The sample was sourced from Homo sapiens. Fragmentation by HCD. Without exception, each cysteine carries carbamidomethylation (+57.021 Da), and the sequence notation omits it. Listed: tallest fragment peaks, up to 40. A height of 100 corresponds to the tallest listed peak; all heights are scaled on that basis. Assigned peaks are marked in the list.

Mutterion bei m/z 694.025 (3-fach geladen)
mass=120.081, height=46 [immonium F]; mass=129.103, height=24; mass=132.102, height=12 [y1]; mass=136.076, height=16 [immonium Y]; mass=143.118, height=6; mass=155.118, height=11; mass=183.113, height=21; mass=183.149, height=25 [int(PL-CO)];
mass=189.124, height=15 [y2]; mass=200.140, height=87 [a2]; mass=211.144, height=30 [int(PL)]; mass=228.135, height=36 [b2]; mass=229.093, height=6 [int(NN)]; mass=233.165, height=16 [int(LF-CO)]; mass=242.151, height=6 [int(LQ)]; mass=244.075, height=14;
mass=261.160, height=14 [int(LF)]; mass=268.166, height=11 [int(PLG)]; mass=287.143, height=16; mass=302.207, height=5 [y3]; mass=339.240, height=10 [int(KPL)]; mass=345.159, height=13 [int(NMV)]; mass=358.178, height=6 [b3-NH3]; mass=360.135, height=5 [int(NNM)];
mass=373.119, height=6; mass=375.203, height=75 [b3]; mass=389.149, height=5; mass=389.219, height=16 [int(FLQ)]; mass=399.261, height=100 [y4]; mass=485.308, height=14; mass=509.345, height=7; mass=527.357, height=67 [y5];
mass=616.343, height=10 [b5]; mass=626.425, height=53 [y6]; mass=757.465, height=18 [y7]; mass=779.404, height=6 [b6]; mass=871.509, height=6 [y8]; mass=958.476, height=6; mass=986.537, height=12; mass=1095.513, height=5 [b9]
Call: NLFLQYNSDNNMVKPLGL
Reliability: firm
Protein: Retinoic acid early transcript 1E (RAET1E, Q8TD07) | Location: 59-76 | Organism: Homo sapiens | Observed mass: 2079.053 Da | Order not fixed by the main ion series: N1-L2, L4-Q5, N7-D9